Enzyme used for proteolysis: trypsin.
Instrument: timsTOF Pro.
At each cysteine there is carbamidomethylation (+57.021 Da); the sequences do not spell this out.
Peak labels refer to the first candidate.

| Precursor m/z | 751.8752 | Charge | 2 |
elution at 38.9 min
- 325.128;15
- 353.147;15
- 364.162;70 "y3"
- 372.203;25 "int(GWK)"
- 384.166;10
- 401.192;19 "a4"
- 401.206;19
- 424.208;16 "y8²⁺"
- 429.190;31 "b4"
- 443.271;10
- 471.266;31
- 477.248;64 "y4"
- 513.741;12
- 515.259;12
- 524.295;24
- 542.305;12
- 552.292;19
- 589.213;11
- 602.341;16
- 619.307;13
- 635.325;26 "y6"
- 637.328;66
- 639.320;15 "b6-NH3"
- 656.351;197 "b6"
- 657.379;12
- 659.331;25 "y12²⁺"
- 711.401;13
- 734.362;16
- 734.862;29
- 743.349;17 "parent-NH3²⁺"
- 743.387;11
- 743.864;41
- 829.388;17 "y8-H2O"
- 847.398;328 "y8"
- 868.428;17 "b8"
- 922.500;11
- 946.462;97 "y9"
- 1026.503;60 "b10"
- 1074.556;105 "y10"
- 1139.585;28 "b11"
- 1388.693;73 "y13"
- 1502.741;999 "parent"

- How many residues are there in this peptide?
  Length: 14 residues.

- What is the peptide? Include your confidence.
  1) NAGWKVPDSAICGK | 99%

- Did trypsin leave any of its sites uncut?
  1 missed: after K5.

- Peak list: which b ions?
  b4, b6, b8, b10 and b11.

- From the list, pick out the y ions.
  y3, y4, y6, y8, y9, y10, y12 and y13.

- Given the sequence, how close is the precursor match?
  The calculated m/z is 751.8747, so the error is +0.7 ppm.